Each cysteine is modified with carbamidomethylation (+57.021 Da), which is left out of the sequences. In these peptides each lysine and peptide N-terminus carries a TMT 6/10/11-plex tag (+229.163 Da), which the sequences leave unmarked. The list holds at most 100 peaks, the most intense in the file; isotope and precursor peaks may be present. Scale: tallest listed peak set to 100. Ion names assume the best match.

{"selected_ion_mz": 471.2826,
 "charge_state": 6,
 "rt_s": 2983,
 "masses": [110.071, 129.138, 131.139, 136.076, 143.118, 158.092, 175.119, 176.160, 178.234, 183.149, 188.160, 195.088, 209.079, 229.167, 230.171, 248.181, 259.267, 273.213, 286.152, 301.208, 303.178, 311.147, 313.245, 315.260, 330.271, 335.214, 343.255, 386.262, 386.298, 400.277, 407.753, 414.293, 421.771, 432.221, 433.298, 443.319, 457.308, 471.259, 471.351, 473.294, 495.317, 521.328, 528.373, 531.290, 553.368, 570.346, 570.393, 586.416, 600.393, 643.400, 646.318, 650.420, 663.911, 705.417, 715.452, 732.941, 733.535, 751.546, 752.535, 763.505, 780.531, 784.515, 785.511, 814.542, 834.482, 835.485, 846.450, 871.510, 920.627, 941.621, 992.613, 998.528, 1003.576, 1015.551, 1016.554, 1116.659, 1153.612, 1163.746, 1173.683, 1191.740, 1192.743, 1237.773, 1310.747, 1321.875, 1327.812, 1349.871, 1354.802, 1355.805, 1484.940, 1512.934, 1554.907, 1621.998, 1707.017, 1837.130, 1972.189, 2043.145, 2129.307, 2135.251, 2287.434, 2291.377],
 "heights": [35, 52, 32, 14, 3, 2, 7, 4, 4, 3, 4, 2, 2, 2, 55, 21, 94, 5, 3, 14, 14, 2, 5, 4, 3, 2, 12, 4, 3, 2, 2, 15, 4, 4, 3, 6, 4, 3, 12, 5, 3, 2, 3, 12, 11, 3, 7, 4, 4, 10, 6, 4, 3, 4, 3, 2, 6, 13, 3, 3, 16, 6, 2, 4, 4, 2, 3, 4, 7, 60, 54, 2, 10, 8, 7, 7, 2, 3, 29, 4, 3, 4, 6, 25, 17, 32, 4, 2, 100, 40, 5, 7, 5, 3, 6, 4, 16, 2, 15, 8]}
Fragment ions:
110.071	imm(H)
129.138	reporter ion
131.139	reporter ion
136.076	imm(Y)
158.092	y1-NH3
175.119	y1
230.171	cleaved tag
273.213	a1
286.152	y2-NH3
301.208	b1
303.178	y2
386.298	a2
414.293	b2
432.221	y3
528.373	internal GLK
531.290	y4
553.368	b3-NH3
570.346	internal PDK
570.393	b3
643.400	internal GLKD
646.318	y5
650.420	b4-NH3
752.535	a5
763.505	b5-NH3
780.531	b5
992.613	b7
1003.576	y6
1116.659	y7
1173.683	y8
1310.747	y9
1321.875	a8
1349.871	b8
1484.940	a9
1512.934	b9
1707.017	b11
2043.145	y13
Potential peptides:
1) ALRPLPDKYHGLKDVEQR: near certain
Molecular formula: C119[13C]12H215N32[15N]3O33
Calculated mass: 2821.6535 Da
Error: -0.6 ppm
Matched intensity: 58%
Cleavages seen: 15 of 17
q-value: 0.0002
From protein: Lysine--tRNA ligase (lysS, P37477)
Protein positions: 145-162
Neutral mass: 2821.652 Da
Stretches of unproven order: P4-L5, P6-D7

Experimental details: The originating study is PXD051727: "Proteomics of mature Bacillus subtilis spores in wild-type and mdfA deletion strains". Sampled organism(s): Bacillus subtilis PY79. Experimental condition: strain: PY79; material: mature spores; extract: high pH reversed-phase peptide fraction; fraction: 7. The digesting enzyme was trypsin. Mass spectrometer: Orbitrap Fusion.